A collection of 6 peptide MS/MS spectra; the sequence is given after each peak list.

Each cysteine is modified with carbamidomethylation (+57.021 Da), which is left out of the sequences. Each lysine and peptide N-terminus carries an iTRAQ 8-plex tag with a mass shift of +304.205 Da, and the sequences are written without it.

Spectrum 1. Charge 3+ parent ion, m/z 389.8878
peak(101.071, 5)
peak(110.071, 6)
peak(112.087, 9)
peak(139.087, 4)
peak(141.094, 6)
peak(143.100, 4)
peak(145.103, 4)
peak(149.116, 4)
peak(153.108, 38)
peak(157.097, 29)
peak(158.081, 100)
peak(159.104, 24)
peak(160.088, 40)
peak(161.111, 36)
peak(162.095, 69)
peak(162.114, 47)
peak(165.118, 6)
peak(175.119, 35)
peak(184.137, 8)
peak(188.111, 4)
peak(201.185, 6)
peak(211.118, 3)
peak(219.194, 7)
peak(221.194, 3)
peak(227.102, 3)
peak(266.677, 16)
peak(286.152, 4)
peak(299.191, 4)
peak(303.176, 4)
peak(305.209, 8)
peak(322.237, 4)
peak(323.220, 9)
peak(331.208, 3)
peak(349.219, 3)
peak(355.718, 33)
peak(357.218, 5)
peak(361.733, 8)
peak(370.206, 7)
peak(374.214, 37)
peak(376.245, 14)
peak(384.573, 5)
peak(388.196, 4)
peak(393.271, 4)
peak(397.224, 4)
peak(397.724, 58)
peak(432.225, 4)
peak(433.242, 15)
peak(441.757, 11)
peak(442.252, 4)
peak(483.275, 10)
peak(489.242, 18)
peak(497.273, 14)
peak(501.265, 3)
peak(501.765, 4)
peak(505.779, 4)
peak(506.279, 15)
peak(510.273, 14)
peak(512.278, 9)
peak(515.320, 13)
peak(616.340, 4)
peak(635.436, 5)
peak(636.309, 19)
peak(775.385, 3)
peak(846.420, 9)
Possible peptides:
  ARFDAQR (prob. 99%)
Monoisotopic mass: 1166.6463 Da; Precursor error: -4.1 ppm; Explained intensity: 31%; Neutral mass: 1166.642 Da
Ions assigned: 175.119 y1, 303.176 y2, 374.214 y3, 489.242 y4, 636.309 y5, 376.245 b1, 266.677 b2(2+), 397.724 b4(2+), 433.242 b5(2+), 497.273 b6(2+), 286.152 y2-NH3, 775.385 y6-NH3, 388.196 y6-NH3(2+), 515.320 b2-NH3, 331.208 b3-H2O(2+), 101.071 immonium Q, 112.087 immonium R-NH3, 305.209 whole tag

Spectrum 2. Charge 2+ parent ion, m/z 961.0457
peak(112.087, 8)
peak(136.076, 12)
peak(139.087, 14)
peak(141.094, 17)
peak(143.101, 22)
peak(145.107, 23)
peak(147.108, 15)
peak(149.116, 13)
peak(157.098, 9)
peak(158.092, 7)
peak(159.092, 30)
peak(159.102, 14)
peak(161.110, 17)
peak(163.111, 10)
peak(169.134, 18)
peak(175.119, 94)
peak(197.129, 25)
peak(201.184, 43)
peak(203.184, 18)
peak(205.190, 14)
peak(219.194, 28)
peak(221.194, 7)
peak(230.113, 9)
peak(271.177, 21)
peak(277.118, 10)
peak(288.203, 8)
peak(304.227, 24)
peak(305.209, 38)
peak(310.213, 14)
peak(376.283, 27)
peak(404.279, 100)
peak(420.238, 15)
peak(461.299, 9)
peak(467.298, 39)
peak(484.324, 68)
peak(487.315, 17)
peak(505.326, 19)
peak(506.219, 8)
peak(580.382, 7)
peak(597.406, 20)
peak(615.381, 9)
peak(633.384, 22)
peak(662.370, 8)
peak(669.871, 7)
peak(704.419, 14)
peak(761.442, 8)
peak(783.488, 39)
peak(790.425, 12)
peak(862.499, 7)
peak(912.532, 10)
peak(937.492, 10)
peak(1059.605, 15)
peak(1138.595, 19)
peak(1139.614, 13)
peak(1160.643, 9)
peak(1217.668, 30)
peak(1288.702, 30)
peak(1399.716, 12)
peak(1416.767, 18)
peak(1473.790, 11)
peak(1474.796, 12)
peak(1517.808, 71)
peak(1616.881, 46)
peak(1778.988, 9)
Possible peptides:
  VTQAGTFEWLPVLR (prob. 99%)
Monoisotopic mass: 1920.0776 Da; Precursor error: -0.4 ppm; Explained intensity: 67%; Neutral mass: 1920.077 Da
Ions assigned: 175.119 y1, 288.203 y2, 484.324 y4, 597.406 y5, 783.488 y6, 912.532 y7, 1059.605 y8, 1160.643 y9, 1217.668 y10, 1288.702 y11, 1416.767 y12, 1517.808 y13, 404.279 b1, 505.326 b2, 633.384 b3, 704.419 b4, 761.442 b5, 862.499 b6, 1138.595 b8, 158.092 y1-NH3, 271.177 y2-NH3, 467.298 y4-NH3, 580.382 y5-NH3, 1399.716 y12-NH3, 487.315 b2-H2O, 615.381 b3-H2O, 1616.881 b12-NH3, 376.283 a1, 169.134 int. PV-CO, 197.129 int. PV, 230.113 int. TQ, 277.118 int. FE, 310.213 int. LPV, 112.087 immonium R-NH3, 159.092 immonium W

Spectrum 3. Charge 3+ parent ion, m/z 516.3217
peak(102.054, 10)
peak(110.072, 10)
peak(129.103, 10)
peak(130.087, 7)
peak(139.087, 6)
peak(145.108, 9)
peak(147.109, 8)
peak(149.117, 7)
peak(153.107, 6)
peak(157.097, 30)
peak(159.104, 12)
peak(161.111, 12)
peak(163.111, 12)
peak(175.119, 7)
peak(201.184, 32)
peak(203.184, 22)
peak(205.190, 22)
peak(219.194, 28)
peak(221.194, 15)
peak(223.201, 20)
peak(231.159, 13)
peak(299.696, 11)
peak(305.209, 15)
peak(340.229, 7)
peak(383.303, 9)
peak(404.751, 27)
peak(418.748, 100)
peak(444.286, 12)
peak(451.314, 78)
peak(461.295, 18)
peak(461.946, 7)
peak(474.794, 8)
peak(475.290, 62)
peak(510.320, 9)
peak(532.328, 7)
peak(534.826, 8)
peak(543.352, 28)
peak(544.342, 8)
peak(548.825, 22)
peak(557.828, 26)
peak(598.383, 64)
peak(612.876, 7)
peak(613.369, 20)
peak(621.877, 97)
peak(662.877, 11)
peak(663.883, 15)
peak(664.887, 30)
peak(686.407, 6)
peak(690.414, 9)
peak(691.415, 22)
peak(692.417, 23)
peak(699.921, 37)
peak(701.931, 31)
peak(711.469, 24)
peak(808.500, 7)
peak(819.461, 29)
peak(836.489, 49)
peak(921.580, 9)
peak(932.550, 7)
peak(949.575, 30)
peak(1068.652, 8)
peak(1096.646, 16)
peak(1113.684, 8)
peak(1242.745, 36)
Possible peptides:
  RVFELFK (prob. 95%)
Monoisotopic mass: 1545.9493 Da; Precursor error: -3.9 ppm; Explained intensity: 45%; Neutral mass: 1545.943 Da
Ions assigned: 451.314 y1, 598.383 y2, 299.696 y2(2+), 711.469 y3, 231.159 b1(2+), 836.489 b4, 418.748 b4(2+), 949.575 b5, 475.290 b5(2+), 1096.646 b6, 548.825 b6(2+), 534.826 y6-H2O(2+), 543.352 b2-NH3, 690.414 b3-NH3, 819.461 b4-NH3, 932.550 b5-NH3, 808.500 a4, 921.580 a5, 1068.652 a6, 510.320 parent-H2O(3+), 102.054 immonium E, 305.209 whole tag

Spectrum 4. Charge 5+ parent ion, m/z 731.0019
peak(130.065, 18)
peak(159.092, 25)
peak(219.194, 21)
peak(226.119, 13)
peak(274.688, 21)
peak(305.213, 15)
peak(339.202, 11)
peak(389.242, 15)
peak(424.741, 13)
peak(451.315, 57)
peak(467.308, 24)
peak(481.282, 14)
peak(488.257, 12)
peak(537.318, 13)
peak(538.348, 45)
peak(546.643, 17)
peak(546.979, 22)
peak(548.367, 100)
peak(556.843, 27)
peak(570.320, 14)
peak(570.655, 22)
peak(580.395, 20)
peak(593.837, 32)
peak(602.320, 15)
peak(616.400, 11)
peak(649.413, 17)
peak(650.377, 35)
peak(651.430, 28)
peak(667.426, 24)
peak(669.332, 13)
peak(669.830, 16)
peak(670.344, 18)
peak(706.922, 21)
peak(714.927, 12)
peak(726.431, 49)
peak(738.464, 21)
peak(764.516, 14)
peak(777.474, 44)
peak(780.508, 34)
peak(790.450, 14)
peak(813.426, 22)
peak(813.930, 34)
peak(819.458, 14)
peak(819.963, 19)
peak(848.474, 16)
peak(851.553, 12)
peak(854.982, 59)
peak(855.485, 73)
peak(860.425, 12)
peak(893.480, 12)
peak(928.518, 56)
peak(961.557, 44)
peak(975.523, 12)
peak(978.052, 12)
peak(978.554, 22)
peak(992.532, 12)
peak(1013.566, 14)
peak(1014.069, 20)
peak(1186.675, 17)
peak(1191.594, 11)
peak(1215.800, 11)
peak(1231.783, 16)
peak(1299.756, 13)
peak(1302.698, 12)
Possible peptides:
  KFEVPQNWAFVAPFTAANDM(+15.99)LTPK (prob. 90%)
Monoisotopic mass: 3649.9735 Da; Precursor error: -0.1 ppm; Explained intensity: 44%; Neutral mass: 3649.973 Da
Ions assigned: 451.315 y1, 548.367 y2, 274.688 y2(2+), 649.413 y3, 813.426 y12(2+), 556.843 b4(2+), 726.431 b7(2+), 819.458 b8(2+), 854.982 b9(2+), 928.518 b10(2+), 978.052 b11(2+), 1013.566 b12(2+), 159.092 immonium W, 305.213 whole tag, 813.930 y12(2+) M+1, 819.963 b8(2+) M+1, 855.485 b9(2+) M+1, 978.554 b11(2+) M+1, 1014.069 b12(2+) M+1

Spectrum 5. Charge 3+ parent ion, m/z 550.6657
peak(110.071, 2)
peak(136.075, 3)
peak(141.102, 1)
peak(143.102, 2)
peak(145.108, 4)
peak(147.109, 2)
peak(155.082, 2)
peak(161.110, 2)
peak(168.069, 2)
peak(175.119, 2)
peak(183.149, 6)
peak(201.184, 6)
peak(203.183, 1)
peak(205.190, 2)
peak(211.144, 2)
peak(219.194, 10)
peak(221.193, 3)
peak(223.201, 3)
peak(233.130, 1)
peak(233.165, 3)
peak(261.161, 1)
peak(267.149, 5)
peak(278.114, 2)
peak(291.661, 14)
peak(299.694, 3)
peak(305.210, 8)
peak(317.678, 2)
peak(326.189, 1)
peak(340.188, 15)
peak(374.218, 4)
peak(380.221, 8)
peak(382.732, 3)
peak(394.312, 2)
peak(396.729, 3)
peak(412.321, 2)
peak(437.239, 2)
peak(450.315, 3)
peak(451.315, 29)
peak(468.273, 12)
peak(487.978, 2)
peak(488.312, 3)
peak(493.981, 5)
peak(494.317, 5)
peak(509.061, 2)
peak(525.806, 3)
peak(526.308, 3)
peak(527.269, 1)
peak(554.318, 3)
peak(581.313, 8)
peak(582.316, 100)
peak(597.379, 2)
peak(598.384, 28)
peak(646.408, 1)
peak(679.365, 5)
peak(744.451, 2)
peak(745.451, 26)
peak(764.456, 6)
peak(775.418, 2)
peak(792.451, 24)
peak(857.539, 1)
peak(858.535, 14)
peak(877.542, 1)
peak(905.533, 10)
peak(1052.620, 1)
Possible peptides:
  YNPLLFFK (prob. 99%)
Monoisotopic mass: 1648.9802 Da; Precursor error: -3.0 ppm; Explained intensity: 64%; Neutral mass: 1648.975 Da
Ions assigned: 451.315 y1, 598.384 y2, 299.694 y2(2+), 745.451 y3, 858.535 y4, 468.273 b1, 582.316 b2, 679.365 b3, 792.451 b4, 905.533 b5, 775.418 b4-NH3, 554.318 a2, 764.456 a4, 877.542 a5, 183.149 int. PL-CO, 211.144 int. PL, 136.075 immonium Y, 305.210 whole tag

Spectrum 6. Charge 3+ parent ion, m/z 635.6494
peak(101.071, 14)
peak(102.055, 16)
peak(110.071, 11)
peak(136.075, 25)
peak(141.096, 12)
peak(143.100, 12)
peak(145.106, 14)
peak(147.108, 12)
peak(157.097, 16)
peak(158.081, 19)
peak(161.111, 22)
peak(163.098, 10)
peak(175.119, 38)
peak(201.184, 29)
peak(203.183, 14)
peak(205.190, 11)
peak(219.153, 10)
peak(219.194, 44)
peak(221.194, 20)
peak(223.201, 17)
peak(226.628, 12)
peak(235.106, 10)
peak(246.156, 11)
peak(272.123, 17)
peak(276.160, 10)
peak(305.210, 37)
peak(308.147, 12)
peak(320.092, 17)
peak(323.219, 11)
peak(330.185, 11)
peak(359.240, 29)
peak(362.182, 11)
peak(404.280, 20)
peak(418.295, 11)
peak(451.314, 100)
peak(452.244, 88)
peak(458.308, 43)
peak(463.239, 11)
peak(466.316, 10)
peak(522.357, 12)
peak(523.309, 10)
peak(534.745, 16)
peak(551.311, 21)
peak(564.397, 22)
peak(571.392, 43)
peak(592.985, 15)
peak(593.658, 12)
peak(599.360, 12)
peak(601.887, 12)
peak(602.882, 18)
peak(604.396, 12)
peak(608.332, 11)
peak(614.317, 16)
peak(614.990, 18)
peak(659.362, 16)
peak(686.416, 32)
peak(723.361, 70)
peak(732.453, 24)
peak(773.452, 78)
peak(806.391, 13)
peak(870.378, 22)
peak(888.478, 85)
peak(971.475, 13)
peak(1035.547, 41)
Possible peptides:
  M(+15.99)VGDM(+15.99)FDSDIVLAR (prob. 99%)
Monoisotopic mass: 1903.9326 Da; Precursor error: -3.3 ppm; Explained intensity: 47%; Neutral mass: 1903.926 Da
Ions assigned: 175.119 y1, 246.156 y2, 359.240 y3, 458.308 y4, 571.392 y5, 686.416 y6, 773.452 y7, 888.478 y8, 1035.547 y9, 452.244 b1, 551.311 b2, 608.332 b3, 723.361 b4, 659.362 b4-CH4SO, 614.317 parent-CH4SO(3+), 272.123 int. VGD, 320.092 int. GDM(+15.99), 305.210 whole tag

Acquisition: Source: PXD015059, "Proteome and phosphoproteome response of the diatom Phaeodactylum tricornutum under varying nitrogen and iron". This sample is of Phaeodactylum tricornutum origin. Digestion was done with trypsin. The mass spectrometer used for acquisition was LTQ Orbitrap Velos.